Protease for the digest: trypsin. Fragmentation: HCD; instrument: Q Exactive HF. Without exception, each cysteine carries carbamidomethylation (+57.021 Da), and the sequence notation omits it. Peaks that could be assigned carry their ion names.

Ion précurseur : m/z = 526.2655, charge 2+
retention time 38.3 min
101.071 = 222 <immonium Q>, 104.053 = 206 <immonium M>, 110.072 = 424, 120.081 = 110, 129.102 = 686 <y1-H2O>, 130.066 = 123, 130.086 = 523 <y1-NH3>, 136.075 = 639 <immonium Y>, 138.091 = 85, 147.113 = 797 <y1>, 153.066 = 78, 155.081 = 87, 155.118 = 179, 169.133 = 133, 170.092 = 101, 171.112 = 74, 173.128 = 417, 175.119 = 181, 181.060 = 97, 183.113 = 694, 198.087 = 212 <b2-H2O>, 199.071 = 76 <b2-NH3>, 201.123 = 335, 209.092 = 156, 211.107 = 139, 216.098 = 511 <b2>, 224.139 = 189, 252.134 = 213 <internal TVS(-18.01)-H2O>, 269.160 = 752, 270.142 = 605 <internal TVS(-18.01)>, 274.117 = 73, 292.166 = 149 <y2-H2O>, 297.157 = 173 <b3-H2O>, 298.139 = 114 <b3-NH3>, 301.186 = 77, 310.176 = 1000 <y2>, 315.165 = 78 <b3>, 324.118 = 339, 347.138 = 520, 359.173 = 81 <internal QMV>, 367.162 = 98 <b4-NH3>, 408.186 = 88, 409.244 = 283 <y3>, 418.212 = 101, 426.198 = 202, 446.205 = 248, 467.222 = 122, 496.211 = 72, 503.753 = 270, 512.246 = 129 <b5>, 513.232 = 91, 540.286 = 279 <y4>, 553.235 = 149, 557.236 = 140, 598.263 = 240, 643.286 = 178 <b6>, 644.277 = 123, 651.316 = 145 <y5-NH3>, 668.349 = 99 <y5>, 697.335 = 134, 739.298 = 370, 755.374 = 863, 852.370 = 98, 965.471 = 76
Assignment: NTVS(-18.01)QMVYK 70%; or NT(-18.01)VSQMVYK 5%
The site of the modification is ambiguous.